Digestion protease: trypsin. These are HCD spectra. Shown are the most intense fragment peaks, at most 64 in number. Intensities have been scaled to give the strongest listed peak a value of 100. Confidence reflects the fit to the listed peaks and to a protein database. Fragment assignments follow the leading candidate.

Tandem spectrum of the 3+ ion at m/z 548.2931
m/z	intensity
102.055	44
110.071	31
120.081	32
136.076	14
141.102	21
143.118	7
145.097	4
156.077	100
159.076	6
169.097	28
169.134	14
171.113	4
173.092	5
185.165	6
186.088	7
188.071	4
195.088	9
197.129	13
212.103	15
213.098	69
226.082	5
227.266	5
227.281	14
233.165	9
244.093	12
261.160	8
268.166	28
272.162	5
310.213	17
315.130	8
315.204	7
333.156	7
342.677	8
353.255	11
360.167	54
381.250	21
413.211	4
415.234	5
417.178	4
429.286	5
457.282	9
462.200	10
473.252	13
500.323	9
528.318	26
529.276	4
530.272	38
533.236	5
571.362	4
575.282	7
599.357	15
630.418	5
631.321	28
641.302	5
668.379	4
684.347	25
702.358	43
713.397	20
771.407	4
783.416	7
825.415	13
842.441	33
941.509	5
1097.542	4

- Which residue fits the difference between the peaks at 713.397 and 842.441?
  That is a gap of 129.044, so it matches glutamate (E) (residue mass 129.043).

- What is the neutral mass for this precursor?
  Taking the proton mass 1.00728 off the m/z and then multiplying by 3 gives 1641.857 Da.

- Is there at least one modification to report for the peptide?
  None to report.

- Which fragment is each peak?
  102.055 -> immonium E, 110.071 -> immonium H, 120.081 -> immonium F, 141.102 -> a2+, 143.118 -> internal-VA-CO, 145.097 -> internal-AT-CO, 156.077 -> y1+, 159.076 -> internal-TG, 169.097 -> b2+, 169.134 -> internal-PV-CO, 171.113 -> internal-VA, 173.092 -> internal-AT, 186.088 -> internal-AN, 195.088 -> y2-H2O+, 197.129 -> internal-PV, 213.098 -> y2+, 226.082 -> internal-NE-H2O, 233.165 -> internal-IF-CO, 244.093 -> internal-NE, 261.160 -> internal-IF, 268.166 -> b3+, 272.162 -> internal-VAT, 310.213 -> internal-PVI, 315.130 -> internal-ANE, 333.156 -> internal-FAN, 342.677 -> y7-H2O++, 353.255 -> a4+, 360.167 -> y3+, 381.250 -> b4+, 457.282 -> internal-PVIF, 462.200 -> internal-FANE, 473.252 -> y4+, 500.323 -> a5+, 528.318 -> b5+, 530.272 -> y5+, 571.362 -> a6+, 599.357 -> b6+, 631.321 -> y6+, 684.347 -> y7-H2O+, 702.358 -> y7+, 713.397 -> b7+, 783.416 -> y8-H2O+, 825.415 -> b8-NH3+, 842.441 -> b8+, 941.509 -> b9+, 1097.542 -> y11-H2O+

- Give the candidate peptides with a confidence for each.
  APVIFANEVATGLFGH
Confidence in the match: 99%

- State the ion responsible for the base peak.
  m/z: 156.077 | Ion: y1+ | Description: the last residue (H), charge 1+

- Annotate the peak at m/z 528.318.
  For m/z 528.318, the assignment is b5+: the first 5 residues (APVIF), charge 1+.

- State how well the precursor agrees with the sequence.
  The calculated value is m/z 548.2911, and the resulting error is +3.6 ppm.